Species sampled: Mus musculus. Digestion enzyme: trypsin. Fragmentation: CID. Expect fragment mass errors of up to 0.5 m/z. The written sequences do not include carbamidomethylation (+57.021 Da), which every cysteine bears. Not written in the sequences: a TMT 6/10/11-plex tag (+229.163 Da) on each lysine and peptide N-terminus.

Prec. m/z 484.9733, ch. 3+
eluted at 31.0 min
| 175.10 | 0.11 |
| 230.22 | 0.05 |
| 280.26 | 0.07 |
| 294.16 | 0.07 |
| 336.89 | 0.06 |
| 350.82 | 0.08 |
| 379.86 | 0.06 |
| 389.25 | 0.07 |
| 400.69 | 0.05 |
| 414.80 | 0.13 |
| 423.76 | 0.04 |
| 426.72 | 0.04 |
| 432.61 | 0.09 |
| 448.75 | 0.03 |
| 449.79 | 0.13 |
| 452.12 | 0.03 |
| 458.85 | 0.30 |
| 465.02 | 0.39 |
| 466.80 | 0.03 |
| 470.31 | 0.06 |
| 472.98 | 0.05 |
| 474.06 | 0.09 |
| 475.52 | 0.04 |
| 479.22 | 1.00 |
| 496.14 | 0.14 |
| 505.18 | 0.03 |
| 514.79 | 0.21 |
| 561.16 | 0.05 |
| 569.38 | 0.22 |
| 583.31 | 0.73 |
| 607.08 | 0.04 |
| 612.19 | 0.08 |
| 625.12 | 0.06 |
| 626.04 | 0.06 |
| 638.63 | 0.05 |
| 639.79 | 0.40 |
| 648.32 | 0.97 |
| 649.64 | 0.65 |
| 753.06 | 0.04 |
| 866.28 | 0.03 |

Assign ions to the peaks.
175.10 = y1 +R, 496.14 = y4 +AHL, 625.12 = y5 +E, 866.28 = y7 +LQ, 294.16 = b1(2+) +K, 350.82 = b2(2+) +L, 414.80 = b3(2+) +Q, 514.79 = b5(2+) +EA, 583.31 = b6(2+) +H, 639.79 = b7(2+) +L

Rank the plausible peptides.
- KLQEAHLR	firm, 99%

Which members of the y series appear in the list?
y1, y4, y5 and y7.

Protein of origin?
Sodium-dependent proline transporter (Slc6a7, Q6PGE7), residues 3 to 10.

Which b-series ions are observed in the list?
b1, b2, b3, b5, b6 and b7.